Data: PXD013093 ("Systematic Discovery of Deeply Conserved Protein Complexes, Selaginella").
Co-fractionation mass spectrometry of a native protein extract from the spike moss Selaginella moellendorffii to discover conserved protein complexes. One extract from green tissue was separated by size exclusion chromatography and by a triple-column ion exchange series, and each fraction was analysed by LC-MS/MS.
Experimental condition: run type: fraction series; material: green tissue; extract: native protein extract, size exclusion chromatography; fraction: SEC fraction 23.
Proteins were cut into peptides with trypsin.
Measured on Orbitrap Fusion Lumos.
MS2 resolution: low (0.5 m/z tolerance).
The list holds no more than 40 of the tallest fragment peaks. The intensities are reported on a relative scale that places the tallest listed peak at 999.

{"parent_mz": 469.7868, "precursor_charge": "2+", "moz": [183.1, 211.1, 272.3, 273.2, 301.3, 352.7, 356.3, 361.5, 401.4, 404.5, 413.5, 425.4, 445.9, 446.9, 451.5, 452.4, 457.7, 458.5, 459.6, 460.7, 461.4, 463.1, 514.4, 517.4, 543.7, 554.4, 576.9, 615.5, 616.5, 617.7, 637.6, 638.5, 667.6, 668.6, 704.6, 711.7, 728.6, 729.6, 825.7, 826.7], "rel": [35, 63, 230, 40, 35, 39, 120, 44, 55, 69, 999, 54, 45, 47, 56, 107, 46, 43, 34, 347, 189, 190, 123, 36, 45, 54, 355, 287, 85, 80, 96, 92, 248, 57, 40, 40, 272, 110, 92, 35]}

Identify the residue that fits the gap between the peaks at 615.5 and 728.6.
Observed difference: 113.1. Matching residue: leucine or isoleucine (L/I). Residue mass: 113.1.

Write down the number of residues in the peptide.
A total of 8 residues.

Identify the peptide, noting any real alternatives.
IPITLEPR
Conf.: 0.99

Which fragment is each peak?
* 272.3 = y2
* 401.4 = y3
* 413.5 = y7^2
* 425.4 = b4
* 460.7 = p-H2O^2
* 514.4 = y4
* 615.5 = y5
* 616.5 = y5+i
* 667.6 = b6
* 668.6 = b6+i
* 728.6 = y6
* 729.6 = y6+i
* 825.7 = y7
* 826.7 = y7+i

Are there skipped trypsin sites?
None.

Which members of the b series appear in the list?
b4 and b6.

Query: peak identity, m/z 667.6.
The peak at m/z 667.6 is assigned to b6, which represents the first 6 residues (IPITLE), charge 1+.